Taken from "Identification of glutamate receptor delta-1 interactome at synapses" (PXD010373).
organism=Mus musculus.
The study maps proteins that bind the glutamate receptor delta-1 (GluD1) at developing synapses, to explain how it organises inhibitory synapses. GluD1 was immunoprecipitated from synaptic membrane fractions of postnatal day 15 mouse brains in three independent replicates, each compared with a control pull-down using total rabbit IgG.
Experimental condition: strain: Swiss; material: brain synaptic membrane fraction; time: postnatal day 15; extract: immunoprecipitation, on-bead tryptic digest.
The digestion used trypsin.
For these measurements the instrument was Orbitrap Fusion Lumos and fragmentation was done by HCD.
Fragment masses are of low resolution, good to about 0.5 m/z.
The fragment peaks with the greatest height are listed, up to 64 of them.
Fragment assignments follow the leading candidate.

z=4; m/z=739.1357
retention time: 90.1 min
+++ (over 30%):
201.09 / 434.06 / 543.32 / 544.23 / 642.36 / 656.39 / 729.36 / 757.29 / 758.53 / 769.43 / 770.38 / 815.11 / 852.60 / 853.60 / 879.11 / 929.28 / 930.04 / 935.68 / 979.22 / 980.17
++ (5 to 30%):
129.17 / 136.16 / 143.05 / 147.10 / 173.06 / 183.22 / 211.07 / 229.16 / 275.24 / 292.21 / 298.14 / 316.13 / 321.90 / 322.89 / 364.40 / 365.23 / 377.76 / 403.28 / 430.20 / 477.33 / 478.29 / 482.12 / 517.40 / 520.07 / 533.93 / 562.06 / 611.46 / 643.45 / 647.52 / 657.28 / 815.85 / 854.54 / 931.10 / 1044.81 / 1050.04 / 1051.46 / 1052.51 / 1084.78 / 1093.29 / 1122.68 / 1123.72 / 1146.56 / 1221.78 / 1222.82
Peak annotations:
y1-H2O 129.17
imm(Y) 136.16
y1 147.10
y2 275.24
y3 403.28
b3 430.20
b7++ 434.06
b4 543.32
y9++ 562.06
y10++ 611.46
y5 647.52
b5 656.39
b5 iso1 657.28
y18+++ 729.36
y12++ 757.29
b6 769.43
b6 iso1 770.38
y14++ 879.11
y15++ 935.68
y16++ 979.22
y17++ 1044.81
y8 1051.46
y18++ 1093.29
y9 1122.68
y9 iso1 1123.72
y10 1221.78
Shortlist:
* EYHILLPMSLDEYQVAQLYMIQKK, 98%
Modifications: none; Calculated mass: 2952.5129 Da; Share of listed intensity explained: 50%; Cleavages seen: 16 of 23; Organism: Mus musculus; Order not fixed by the main ion series: E1-H3, D11-E12, Y13-Q14, Q17-Y19, M20-I21